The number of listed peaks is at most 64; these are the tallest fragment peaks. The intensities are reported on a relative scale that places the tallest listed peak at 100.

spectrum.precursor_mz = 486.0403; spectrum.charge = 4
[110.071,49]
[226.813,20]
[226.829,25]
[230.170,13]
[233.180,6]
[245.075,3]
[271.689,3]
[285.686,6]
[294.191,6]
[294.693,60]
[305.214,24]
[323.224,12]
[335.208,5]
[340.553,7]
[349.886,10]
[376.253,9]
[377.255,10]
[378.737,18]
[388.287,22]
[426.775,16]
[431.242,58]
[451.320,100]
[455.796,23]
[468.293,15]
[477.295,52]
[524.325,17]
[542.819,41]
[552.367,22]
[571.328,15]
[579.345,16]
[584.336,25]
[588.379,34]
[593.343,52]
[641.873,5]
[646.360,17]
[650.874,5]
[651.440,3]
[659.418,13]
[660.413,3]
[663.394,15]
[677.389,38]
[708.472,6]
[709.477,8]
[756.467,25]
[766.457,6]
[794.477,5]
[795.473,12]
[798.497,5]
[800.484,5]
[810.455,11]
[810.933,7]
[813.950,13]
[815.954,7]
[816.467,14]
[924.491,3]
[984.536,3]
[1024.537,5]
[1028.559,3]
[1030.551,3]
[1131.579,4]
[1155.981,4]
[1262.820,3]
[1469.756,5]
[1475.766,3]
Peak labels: {"y1+ +K[+304.2071]": 451.320, "y2+ +H": 588.379, "y2++": 294.693, "y3+ +A": 659.418, "y4+ +P": 756.467, "y4++": 378.737, "b2++ +[+304.2071]-DK[+304.2071]": 426.775, "b3++ +T": 477.295, "b4++ +M": 542.819, "b5++ +T": 593.343, "b6++ +P": 641.873, "b7++ +A": 677.389, "b3-H2O++": 468.293, "b5-H2O++": 584.336, "immonium H": 110.071, "tag ion": 305.214}
Putative peptide: [+304.2071]-DK[+304.2071]TMTPAHK[+304.2071]
Confidence: very strong, 99%
Modifications: a TMTpro tag on the N-terminus, a TMTpro tag on K2 and a TMTpro tag on K9 | Elemental formula: C67[13C]21H148N16[15N]6O23S | Explained intensity: 54% | Cleavages seen: 7 of 8 | From protein: Methylenetetrahydrofolate--tRNA-(uracil-5-)-methyltransferase TrmFO (trmFO, Q6MHW5) | Residues: 40-48 | Precursor neutral mass: 1940.132 Da | Order taken from the database: D1-K2

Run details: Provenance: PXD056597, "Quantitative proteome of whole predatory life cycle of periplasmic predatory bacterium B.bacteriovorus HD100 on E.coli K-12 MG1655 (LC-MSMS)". The sample was sourced from Bdellovibrio bacteriovorus HD100. Recorded for this sample: strain: HD100 and K-12 MG1655; material: cell pellet; genotype: wild type; medium: Ca/HEPES buffer. Protease: trypsin. Mass spectrometer: Orbitrap Fusion Lumos.